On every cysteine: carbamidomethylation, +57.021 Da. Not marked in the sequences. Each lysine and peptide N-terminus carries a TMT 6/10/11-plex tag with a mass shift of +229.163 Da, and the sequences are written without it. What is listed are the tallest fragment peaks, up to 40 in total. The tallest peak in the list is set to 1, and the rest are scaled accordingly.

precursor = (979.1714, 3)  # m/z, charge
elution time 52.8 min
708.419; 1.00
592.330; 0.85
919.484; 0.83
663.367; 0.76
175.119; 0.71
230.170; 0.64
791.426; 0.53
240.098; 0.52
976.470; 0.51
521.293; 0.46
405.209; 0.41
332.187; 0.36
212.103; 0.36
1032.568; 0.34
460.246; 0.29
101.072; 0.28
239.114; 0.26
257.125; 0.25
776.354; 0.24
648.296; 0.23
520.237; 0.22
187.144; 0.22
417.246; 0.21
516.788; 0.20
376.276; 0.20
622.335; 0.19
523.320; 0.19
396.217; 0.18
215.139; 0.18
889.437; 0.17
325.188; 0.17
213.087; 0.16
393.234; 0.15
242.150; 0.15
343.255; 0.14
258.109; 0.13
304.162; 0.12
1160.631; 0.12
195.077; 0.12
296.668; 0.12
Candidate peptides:
1. YQAAQQLQTLEQQSISLQQDTER	0.99
Backbone bonds with an ion: 16 of 22
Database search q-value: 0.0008
Order taken from the database: T9-I15
Ion assignments:
175.12 → y1
304.16 → y2
405.21 → y3
520.24 → y4
648.30 → y5
776.35 → y6
889.44 → y7
976.47 → y8
393.23 → b1
521.29 → b2
592.33 → b3
663.37 → b4
791.43 → b5
919.48 → b6
1032.57 → b7
1160.63 → b8
187.14 → internal-TL-28
215.14 → internal-TL
240.10 → internal-EQ-18
242.15 → internal-QL
257.13 → internal-QQ
258.11 → internal-EQ
101.07 → Q immonium
230.17 → whole tag

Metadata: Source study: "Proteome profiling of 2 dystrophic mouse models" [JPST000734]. Sample organism: Mus musculus. Protease used: trypsin. The measurements used Q Exactive as the mass spectrometer and HCD for fragmentation.